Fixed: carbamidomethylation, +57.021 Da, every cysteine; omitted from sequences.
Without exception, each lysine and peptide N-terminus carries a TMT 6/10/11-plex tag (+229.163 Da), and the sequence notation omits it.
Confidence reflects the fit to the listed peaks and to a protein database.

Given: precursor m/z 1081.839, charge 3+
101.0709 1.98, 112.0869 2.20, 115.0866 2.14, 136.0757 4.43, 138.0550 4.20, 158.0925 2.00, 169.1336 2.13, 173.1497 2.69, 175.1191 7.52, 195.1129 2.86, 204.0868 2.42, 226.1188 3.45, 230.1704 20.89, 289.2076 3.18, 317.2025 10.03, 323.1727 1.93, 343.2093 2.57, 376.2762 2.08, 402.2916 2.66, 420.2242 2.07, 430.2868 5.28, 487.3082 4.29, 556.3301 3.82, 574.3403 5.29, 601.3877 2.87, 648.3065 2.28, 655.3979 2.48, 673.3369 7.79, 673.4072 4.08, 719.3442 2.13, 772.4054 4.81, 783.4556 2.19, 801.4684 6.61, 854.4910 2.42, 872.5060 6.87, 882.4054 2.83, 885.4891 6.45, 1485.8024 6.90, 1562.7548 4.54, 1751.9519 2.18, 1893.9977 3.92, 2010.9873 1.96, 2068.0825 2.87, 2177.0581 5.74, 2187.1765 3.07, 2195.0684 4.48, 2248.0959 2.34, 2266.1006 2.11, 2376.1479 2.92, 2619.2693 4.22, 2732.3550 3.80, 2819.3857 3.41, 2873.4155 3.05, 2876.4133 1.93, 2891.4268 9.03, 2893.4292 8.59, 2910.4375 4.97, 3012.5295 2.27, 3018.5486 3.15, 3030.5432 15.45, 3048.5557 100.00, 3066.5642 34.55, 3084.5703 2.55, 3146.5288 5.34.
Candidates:
  SLGSVQAPS(+79.97)YGARPVSSAAS(+79.97)VYAGAGGSGSR: 0.40
  SLGSVQAPS(+79.97)YGARPVSS(+79.97)AASVYAGAGGSGSR: 0.25
  SLGSVQAPS(+79.97)YGARPVS(+79.97)SAASVYAGAGGSGSR: 0.20
These differ only in where the modification sits.
From protein: Keratin, type I cytoskeletal 18 (KRT18, P05783)
Position in protein: 15-45
Observed mass: 3242.495 Da
Interpreted peaks, assuming the first: imm(Q) at 101.07, imm(R-NH3) at 112.09, imm(Y) at 136.08, y1-NH3+ at 158.09, y1+ at 175.12, intact tag at 230.17, a1+ at 289.21, b1+ at 317.20, a2+ at 402.29, b2+ at 430.29, b3+ at 487.31, b4-H2O+ at 556.33, b4+ at 574.34, y8+ at 648.31, b5-H2O+ at 655.40, b5+ at 673.41, y9+ at 719.34, b6-H2O+ at 783.46, b6+ at 801.47, b7-H2O+ at 854.49, b7+ at 872.51, y10+ at 882.41, b13-H3PO4+ at 1485.80, y18-H3PO4+ at 1562.75

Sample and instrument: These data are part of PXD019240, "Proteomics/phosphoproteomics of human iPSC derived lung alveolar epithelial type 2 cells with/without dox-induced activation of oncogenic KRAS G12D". Origin (species): Homo sapiens. Sample details: strain: iPSC line with NKX2-1 GFP and SFTPC tdTomato reporters; material: iPSC-derived alveolar epithelial type 2 cells; genotype: doxycycline-inducible KRAS G12D in AAVS1; extract: phosphopeptide enrichment; tmt mix: doxycycline vs vehicle. The digesting enzyme was trypsin. Instrument | Q Exactive HF-X. Peaks come from MaxQuant's processed lists, in which most multiply charged fragments are given as 1+.